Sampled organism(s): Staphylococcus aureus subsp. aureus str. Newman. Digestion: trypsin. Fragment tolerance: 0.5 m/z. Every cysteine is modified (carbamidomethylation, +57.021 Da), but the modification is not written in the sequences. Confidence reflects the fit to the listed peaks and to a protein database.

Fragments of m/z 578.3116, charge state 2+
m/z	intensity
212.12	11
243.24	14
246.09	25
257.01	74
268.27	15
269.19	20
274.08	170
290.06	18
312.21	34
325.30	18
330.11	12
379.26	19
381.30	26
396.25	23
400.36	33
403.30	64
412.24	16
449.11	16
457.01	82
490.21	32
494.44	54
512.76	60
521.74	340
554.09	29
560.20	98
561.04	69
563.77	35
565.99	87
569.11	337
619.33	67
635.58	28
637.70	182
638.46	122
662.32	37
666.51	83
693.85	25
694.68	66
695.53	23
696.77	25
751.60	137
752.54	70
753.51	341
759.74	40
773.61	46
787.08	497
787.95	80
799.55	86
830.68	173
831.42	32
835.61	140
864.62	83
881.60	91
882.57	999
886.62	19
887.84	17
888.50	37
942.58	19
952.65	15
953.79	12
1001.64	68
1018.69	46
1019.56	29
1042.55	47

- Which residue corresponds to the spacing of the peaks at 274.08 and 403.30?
  Gap: 129.22 | Match: glutamate (E) | Residue mass: 129.04

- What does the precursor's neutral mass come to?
  1154.609 Da, found by subtracting 1.00728 from the m/z and multiplying the difference by 2.

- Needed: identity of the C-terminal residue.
  Lysine, K.

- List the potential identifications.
  LCESGDIIIK(+8.01) (99%)

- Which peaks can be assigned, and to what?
  246.09 a2; 268.27 y2; 274.08 b2; 381.30 y3; 403.30 b3; 490.21 b4; 494.44 y4; 521.74 y9++; 569.11 precursor-H2O++; 662.32 b6; 666.51 y6; 753.51 y7; 864.62 y8-H2O; 882.57 y8; 888.50 b8; 1001.64 b9; 1042.55 y9

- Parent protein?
  Diaminopimelate decarboxylase (lysA, A0A0H3KCP4), residues 348 to 357.

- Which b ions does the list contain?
  b2, b3, b4, b6, b8 and b9.

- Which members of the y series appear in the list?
  y2, y3, y4, y6, y7, y8 and y9.

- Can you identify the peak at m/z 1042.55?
  The signal at m/z 1042.55 corresponds to y9, namely the last 9 residues (CESGDIIIK), charge 1+.